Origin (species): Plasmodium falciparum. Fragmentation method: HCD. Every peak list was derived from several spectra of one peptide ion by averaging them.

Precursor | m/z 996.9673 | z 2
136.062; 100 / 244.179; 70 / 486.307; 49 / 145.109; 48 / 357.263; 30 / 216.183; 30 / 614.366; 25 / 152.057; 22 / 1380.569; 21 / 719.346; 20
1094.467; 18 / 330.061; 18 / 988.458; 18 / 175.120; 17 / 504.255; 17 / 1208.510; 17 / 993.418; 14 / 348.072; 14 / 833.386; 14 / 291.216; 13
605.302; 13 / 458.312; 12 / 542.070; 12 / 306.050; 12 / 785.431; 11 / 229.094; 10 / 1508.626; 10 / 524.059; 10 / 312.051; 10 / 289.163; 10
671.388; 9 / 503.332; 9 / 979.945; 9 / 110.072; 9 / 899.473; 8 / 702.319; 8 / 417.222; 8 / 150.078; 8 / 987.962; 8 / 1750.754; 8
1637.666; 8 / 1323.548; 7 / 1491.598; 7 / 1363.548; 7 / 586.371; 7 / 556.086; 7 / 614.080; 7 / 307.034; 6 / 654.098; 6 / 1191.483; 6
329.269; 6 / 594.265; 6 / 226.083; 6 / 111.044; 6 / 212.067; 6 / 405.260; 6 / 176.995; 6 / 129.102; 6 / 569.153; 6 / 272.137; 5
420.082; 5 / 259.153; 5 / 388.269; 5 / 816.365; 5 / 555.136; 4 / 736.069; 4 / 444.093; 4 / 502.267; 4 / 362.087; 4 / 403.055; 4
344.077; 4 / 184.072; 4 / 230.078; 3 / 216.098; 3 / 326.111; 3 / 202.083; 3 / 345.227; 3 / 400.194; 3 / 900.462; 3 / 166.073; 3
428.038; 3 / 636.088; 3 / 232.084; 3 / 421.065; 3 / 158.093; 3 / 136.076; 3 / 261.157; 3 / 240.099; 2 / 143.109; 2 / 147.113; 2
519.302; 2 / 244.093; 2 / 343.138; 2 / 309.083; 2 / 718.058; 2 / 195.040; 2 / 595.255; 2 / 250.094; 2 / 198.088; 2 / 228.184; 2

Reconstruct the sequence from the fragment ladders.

The neutral mass is 1991.920 Da for the 2+ precursor at m/z 996.9673.

The y series goes from the C-terminus, and its starting value is water plus a proton (19.018):
y1 175.120: +156.102 = R
y2 289.163: +114.043 = N
y3 417.222: +128.059 = Q
y4 504.255: +87.033 = S
y5 605.302: +101.047 = T
y6 719.346: +114.044 = N
y7 833.386: +114.040 = N
y ion 993.418: +160.032 = a mass that would fit C + G
y ion 1094.467: +101.049 = T
y ion 1208.510: +114.043 = N
Last y -> MH+ (whole peptide): 784.42 = an open gap

b ions, from the N-terminus, starting at a proton (1.007):
b1 244.179: +243.172 = V with the terminal +144.10
b2 357.263: +113.084 = L/I
b3 486.307: +129.044 = E
b4 614.366: +128.059 = Q
b5 671.388: +57.022 = G
b6 785.431: +114.043 = N
b7 899.473: +114.042 = N

Putting the steps together: [iTRAQ4plex]-VLEQGNNT[gap 160.032]NNTSQNR. This is not a full sequence. L = Leu or Ile.

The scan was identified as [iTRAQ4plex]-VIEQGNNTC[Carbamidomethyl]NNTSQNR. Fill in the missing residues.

160.032: C[Carbamidomethyl], 160.031 by calculation
Calculated mass 1991.920 Da; observed 1991.920 Da.

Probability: 99%
Assignments: b1 (244.18), b3 (486.31), cleaved tag (145.11), b2 (357.26), a1 (216.18), b4 (614.37), y6 (719.35), y9 (1094.47), precursor-NH3++ (988.46), y1 (175.12), y4 (504.26), y10 (1208.51), y8 (993.42), y7 (833.39), y5 (605.30), a3 (458.31), b6 (785.43), int(NN) (229.09), y2 (289.16), b5 (671.39), b7 (899.47), y6-NH3 (702.32), y3 (417.22), precursor-H2O++ (987.96), a4 (586.37), y10-NH3 (1191.48), a2 (329.27), y2-NH3 (272.14), y7-NH3 (816.37), int(NT) (216.10), y3-NH3 (400.19), b7 13C (900.46), y1-NH3 (158.09), int(NT-H2O) (198.09)